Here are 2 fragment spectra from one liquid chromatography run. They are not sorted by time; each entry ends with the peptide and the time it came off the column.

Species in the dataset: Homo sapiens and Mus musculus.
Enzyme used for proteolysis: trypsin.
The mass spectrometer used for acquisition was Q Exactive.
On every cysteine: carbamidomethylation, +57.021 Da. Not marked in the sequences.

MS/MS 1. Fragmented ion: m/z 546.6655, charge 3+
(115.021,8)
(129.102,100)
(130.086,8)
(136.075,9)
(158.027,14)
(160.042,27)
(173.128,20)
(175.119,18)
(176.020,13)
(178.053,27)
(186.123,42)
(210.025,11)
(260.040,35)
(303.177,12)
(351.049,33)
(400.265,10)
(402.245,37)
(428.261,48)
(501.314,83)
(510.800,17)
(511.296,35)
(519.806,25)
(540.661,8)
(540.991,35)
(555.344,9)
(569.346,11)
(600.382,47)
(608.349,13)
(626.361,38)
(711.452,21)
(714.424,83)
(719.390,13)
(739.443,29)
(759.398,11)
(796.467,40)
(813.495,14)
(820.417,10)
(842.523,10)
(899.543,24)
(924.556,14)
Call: RTGIPTLGKNVVVAGR, very strong, 99%
Interpreted peaks: 175.119 y1; 303.177 y3; 402.245 y4; 501.314 y5; 600.382 y6; 714.424 y7; 842.523 y8; 899.543 y9; 428.261 b4; 626.361 b6; 739.443 b7; 796.467 b8; 924.556 b9; 519.806 b10++; 608.349 b6-H2O; 510.800 b10-H2O++; 511.296 b10-NH3++; 400.265 a4; 711.452 a7; 540.661 p-H2O+++; 540.991 p-NH3+++; 186.123 int GK
Retention time: 74.5 min

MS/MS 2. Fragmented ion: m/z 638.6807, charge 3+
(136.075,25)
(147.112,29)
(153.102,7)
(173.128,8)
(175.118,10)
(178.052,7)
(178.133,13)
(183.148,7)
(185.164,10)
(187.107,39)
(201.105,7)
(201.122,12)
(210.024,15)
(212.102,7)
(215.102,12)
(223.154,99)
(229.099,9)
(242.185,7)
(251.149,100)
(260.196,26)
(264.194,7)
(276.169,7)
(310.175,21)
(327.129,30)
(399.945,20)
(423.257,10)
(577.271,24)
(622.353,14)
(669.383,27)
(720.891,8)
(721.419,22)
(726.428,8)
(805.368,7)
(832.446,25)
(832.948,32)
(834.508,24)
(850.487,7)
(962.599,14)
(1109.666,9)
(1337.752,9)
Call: HLPNDPMFKLVAQLYK, very strong, 99%
Interpreted peaks: 147.112 y1; 310.175 y2; 423.257 y3; 622.353 y5; 721.419 y6; 834.508 y7; 962.599 y8; 1109.666 y9; 1337.752 y11; 669.383 y11++; 832.446 y14++; 251.149 b2; 577.271 b5; 805.368 b7; 223.154 a2; 201.105 int PM-CO; 212.102 int PN; 229.099 int PM; 242.185 int KL; 276.169 int FK; 327.129 int PND; 136.075 Y immonium; 832.948 y14++ isotope
Retention time: 133.0 min